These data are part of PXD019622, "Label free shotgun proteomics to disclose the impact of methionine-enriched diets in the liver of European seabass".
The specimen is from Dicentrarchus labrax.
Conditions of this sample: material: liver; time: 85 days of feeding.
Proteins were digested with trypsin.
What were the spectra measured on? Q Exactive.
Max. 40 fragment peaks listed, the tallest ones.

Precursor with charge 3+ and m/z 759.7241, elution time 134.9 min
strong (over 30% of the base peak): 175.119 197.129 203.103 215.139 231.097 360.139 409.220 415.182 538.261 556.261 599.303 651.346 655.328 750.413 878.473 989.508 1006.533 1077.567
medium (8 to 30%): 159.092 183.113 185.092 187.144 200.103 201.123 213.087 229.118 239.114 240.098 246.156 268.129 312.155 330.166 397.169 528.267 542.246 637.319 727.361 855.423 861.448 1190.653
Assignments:
175.119,y1
246.156,y2
409.220,y3
538.261,y4
651.346,y5
750.413,y6
878.473,y7
1006.533,y8
1077.567,y9
1190.653,y10
231.097,b2
360.139,b3
861.448,y7-NH3
989.508,y8-NH3
213.087,b2-H2O
542.246,b5-H2O
655.328,b6-H2O
203.103,a2
183.113,VT-H2O internal
185.092,PS internal
187.144,TI-CO internal
197.129,TI-H2O internal
200.103,AQ internal
201.123,VT internal
215.139,TI internal
229.118,EV internal
312.155,EVT-H2O internal
330.166,EVT internal
415.182,PSTE internal
528.267,PSTEL internal
599.303,PSTELA internal
Rank 1: TEEVTIPSTELAQQVIEYAR 0.99
Mods: none
Protein match: 26S proteasome non-ATPase regulatory subunit 8 (psmd8, A0A8P4KF34)
Taxon: Dicentrarchus labrax